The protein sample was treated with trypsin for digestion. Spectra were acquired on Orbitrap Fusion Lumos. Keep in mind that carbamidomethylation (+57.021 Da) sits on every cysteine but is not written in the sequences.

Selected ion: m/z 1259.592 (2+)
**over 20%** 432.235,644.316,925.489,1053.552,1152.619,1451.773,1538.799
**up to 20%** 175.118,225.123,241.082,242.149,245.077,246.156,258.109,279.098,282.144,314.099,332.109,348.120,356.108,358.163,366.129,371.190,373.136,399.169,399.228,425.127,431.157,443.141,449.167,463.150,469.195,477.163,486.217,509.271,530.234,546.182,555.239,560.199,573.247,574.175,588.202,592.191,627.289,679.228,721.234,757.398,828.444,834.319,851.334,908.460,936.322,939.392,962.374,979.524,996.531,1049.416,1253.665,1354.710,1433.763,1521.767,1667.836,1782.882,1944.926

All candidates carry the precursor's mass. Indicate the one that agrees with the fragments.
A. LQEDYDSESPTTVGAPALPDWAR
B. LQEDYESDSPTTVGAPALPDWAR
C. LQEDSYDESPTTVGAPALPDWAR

C; LQEDSYDESPTTVGAPALPDWAR. b and y ions matched: 19 for A, 17 for B and 21 for C.

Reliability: 99%
Marked peaks: 1053.552 is y10, 925.489 is y8, 1451.773 is y14, 432.235 is y3, 644.316 is y5, 1538.799 is y15, 1152.619 is y11, 1253.665 is y12, 1667.836 is y16, 996.531 is y9, 242.149 is b2, 1782.882 is y17, 627.289 is y5-NH3, 175.118 is y1, 1354.710 is y13, 757.398 is y6, 1433.763 is y14-H2O, 332.109 is internal-EDS, 314.099 is internal-EDS-H2O, 908.460 is y8-NH3, 366.129 is internal-DSY, 348.120 is internal-DSY-H2O, 225.123 is b2-NH3, 258.109 is internal-QE, 373.136 is internal-QED, 1049.416 is b9-H2O, 399.169 is internal-PDW, 371.190 is b3, 246.156 is y2, 828.444 is y7, 962.374 is b8-H2O, 245.077 is internal-ED, 1521.767 is y15-NH3, 834.319 is b7-NH3, 555.239 is b5-H2O, 486.217 is b4, 530.234 is y4-NH3, 279.098 is internal-YD, 851.334 is b7, 469.195 is b4-NH3, 573.247 is b5